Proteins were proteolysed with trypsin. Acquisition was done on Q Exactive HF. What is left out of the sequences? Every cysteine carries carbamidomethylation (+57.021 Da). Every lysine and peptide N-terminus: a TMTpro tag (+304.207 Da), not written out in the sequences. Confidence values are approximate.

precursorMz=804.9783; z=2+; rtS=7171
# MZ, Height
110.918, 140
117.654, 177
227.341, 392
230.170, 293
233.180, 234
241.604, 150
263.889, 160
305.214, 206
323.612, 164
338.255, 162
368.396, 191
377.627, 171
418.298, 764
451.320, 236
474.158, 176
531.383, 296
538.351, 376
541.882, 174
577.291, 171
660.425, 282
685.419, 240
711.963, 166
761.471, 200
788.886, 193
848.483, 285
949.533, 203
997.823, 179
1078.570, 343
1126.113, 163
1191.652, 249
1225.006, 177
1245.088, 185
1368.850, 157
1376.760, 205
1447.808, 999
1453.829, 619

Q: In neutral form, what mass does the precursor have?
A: It is 1607.942 Da, since (m/z − 1.00728) × 2 gives that value.

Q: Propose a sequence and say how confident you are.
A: LIETYFSK
Assignment confidence: secure

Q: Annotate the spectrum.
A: {"418.298": "b(1)", "538.351": "y(2)", "1078.570": "y(6)", "531.383": "b(2)", "848.483": "y(4)", "660.425": "b(3)", "1191.652": "y(7)", "685.419": "y(3)", "451.320": "y(1)", "305.214": "whole tag", "949.533": "y(5)", "761.471": "b(4)"}

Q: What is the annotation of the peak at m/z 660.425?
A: The annotation at m/z 660.425 is b(3), which stands for the first 3 residues (LIE), charge 1+.

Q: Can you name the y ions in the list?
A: y1, y2, y3, y4, y5, y6 and y7.

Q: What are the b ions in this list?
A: b1, b2, b3 and b4.